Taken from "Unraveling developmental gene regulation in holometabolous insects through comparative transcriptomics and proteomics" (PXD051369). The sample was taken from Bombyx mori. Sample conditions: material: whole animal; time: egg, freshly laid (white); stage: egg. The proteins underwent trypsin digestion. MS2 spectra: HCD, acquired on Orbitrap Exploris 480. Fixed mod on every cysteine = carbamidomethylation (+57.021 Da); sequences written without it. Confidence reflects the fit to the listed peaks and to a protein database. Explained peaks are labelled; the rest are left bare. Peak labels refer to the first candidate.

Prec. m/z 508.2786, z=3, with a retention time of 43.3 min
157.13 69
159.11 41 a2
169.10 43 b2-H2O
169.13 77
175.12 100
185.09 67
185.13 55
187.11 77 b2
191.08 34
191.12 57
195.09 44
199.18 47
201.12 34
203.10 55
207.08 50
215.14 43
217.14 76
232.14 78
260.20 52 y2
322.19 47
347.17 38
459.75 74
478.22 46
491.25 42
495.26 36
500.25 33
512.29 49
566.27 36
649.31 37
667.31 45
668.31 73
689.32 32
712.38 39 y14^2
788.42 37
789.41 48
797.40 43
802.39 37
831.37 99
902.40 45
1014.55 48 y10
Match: VSGHKGPEELSAAIK
Conf.: 0.90
Modified residues: none
Elemental formula: C66H111N19O22
Calculated mass: 1521.8151 Da
Error: -0.7 ppm
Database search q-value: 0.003
Source protein: Malate dehydrogenase (A0A8R2AS55)
Taxon: Bombyx mori
Precursor neutral mass: 1521.814 Da